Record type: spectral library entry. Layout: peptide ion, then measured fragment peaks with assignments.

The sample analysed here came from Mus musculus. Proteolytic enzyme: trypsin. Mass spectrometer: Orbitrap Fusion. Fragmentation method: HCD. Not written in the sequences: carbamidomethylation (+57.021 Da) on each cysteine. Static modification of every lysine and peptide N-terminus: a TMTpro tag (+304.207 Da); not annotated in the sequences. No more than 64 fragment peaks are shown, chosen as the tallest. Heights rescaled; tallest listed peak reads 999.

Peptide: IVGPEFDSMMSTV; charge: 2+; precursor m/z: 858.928
{102.0552, 58} [immonium E]
{104.0530, 242} [immonium M]
{120.0810, 329} [immonium F]
{136.0763, 70}
{155.0820, 60} [int GP]
{173.1288, 55}
{173.5004, 933}
{179.0492, 70}
{183.1495, 203}
{189.0869, 94} [int ST]
{201.0696, 54} [int SM-H2O]
{201.1239, 107} [y2-H2O]
{203.0667, 59} [int DS]
{211.1446, 162}
{213.0867, 61}
{219.0799, 60} [int SM]
{219.1343, 107} [y2]
{226.1190, 78}
{227.1027, 93} [int PE]
{230.1703, 65}
{263.1396, 128}
{270.1449, 88}
{284.1243, 55} [int GPE]
{305.2156, 129} [whole tag]
{327.1670, 54}
{332.1254, 119}
{386.7502, 61}
{390.3057, 155} [a1]
{400.7476, 155}
{407.7430, 54}
{418.2998, 662} [b1]
{433.2745, 57}
{451.3219, 139}
{474.2838, 60}
{476.6975, 64}
{476.7444, 56}
{476.7895, 78}
{476.8567, 57}
{489.2006, 84} [int PEFD]
{517.3690, 645} [b2]
{546.2179, 86}
{564.4066, 63}
{574.3903, 452} [b3]
{575.3098, 132}
{587.3287, 59}
{660.4044, 67}
{717.4222, 173}
{725.4222, 74}
{772.4872, 69} [a5]
{800.4863, 999} [b5]
{838.5010, 225}
{919.5540, 53} [a6]
{945.5172, 70}
{947.5536, 201} [b6]
{1028.5338, 66}
{1059.5620, 161}
{1062.5820, 228} [b7]
{1131.6033, 480} [b8-H2O]
{1149.6128, 311} [b8]
{1173.6381, 84}
{1252.6575, 82} [a9]
{1262.6569, 65}
{1280.6545, 78} [b9]
{1491.5636, 60}
Probability: 99%

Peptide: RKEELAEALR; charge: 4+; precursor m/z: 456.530
{102.0553, 108} [immonium E]
{110.0715, 464}
{112.0872, 118} [immonium R-NH3]
{115.0869, 190}
{116.0709, 153}
{120.0810, 163}
{156.0769, 217}
{158.0927, 186} [y1-NH3]
{173.4967, 816}
{173.5058, 148}
{175.1193, 999} [y1]
{201.0870, 97}
{230.1702, 112}
{235.1195, 194}
{253.1309, 126}
{274.6911, 210}
{304.2520, 99}
{305.2151, 289} [whole tag]
{323.1781, 156}
{323.2264, 281}
{341.5586, 94} [b3³⁺]
{359.2409, 433} [y3]
{362.2355, 112}
{375.5762, 168}
{384.5747, 118} [b4³⁺]
{388.2885, 145}
{422.6064, 110}
{433.3094, 99}
{438.8000, 154} [b2-NH3²⁺]
{451.3219, 352}
{461.3070, 338} [b1]
{488.2835, 190} [y4]
{488.9632, 269} [b7³⁺]
{494.2942, 144}
{503.3217, 175} [b3-NH3²⁺]
{508.2865, 153}
{512.6422, 188} [b8³⁺]
{548.3739, 204}
{549.2858, 148}
{552.2325, 157}
{554.6639, 173}
{554.9966, 362}
{556.3326, 435}
{559.3207, 432} [y5]
{564.9895, 100}
{567.8464, 199} [b4-NH3²⁺]
{651.3013, 119}
{672.4071, 241} [y6]
{682.4016, 152}
{689.8985, 123}
{690.8996, 173}
{732.9419, 175} [b7²⁺]
{742.4124, 131}
{742.9044, 165}
{747.9297, 124}
{750.9213, 283}
{751.9167, 321}
{755.9337, 106}
{756.9398, 276}
{765.4218, 165}
{770.9323, 157}
{801.4448, 136} [y7]
{930.4960, 171} [y8]
{1759.9424, 116}
Probability: 99%

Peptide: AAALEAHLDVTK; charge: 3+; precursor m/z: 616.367
{101.0715, 136}
{102.0556, 150} [immonium E]
{110.0719, 999} [immonium H]
{136.0765, 651}
{141.1030, 104}
{149.5446, 138}
{149.5540, 182}
{149.5645, 382}
{149.5751, 204}
{149.5848, 133}
{169.1339, 109}
{173.5022, 102}
{175.1200, 172}
{197.1291, 91}
{199.1088, 152}
{223.1566, 114}
{230.1716, 284}
{246.1580, 114}
{249.1612, 156}
{284.1253, 122}
{305.2164, 233} [whole tag]
{323.2263, 108}
{376.2539, 113} [b1]
{380.7311, 106}
{388.2905, 153}
{447.2918, 113} [b2]
{451.3235, 939} [y1]
{470.7838, 175}
{477.7752, 154}
{484.7819, 224} [b7²⁺]
{508.8091, 101} [y6²⁺]
{518.3294, 440} [b3]
{520.3461, 230}
{522.3611, 277}
{538.2661, 155}
{549.3206, 94}
{552.3721, 304} [y2]
{558.3394, 169}
{564.4071, 121}
{591.3839, 144}
{598.8369, 380} [b9²⁺]
{605.8491, 109}
{631.4142, 338} [b4]
{647.3710, 114}
{651.4403, 326} [y3]
{667.3097, 262}
{721.3869, 132}
{728.4470, 443}
{738.3448, 180}
{746.4406, 100}
{760.4573, 523} [b5]
{766.4690, 512} [y4]
{814.4191, 126}
{821.2874, 96}
{831.4957, 824} [b6]
{835.3996, 111}
{845.9910, 130}
{857.4896, 272}
{859.5261, 199}
{879.5532, 296} [y5]
{933.3719, 100}
{934.3693, 103}
{954.5422, 357}
{1033.4398, 118}
Probability: 99%